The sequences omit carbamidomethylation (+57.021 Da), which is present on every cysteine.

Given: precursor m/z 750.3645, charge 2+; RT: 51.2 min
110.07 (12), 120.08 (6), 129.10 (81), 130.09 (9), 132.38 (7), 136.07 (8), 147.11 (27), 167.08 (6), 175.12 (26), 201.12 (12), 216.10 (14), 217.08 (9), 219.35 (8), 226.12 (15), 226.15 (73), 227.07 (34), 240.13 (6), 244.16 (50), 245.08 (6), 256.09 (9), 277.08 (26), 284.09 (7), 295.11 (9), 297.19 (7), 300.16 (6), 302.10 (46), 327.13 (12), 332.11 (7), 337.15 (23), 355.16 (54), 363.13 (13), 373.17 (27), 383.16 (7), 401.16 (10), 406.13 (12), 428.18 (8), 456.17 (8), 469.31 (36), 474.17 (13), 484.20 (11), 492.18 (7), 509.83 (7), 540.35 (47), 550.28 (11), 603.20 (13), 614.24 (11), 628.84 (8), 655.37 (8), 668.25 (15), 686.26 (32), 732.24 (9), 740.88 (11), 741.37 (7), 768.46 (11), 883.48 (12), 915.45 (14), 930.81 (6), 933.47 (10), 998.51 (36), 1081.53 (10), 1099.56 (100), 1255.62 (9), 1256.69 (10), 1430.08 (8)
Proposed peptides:
#1 EN(deam)GVTDDLDAPKPK - 0.95
Elemental formula: C63H102N16O26 | Monoisotopic mass: 1498.7151 Da | Bonds covered: 11 of 13 | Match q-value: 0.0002 | Protein's organism: Mus musculus | Measured neutral mass: 1498.714 Da | Order not fixed by the main ion series: E1-N2, P11-K12
Peak identities: 129.10 is y1-H2O, 130.09 is y1-NH3, 147.11 is y1, 201.12 is VT internal, 217.08 is a2, 226.15 is y2-H2O, 227.07 is b2-H2O, 244.16 is y2, 245.08 is b2, 284.09 is b3-H2O, 297.19 is APK internal, 302.10 is b3, 332.11 is TDD internal, 373.17 is a4, 383.16 is b4-H2O, 401.16 is b4, 469.31 is y4, 484.20 is b5-H2O, 540.35 is y5, 550.28 is y10^2, 655.37 is y6, 741.37 is precursor-H2O^2, 768.46 is y7, 883.48 is y8, 998.51 is y9, 1081.53 is y10-H2O, 1099.56 is y10

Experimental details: Sample from Mus musculus. Sample conditions: strain: Pkd1 flox/flox; Pax8rtTA; TetOCre; material: primary kidney cell culture; extract: anti-Anks3 immunoprecipitate, 75 kDa gel band. The digest was prepared with trypsin. The experiment used Q Exactive Plus as its mass spectrometer.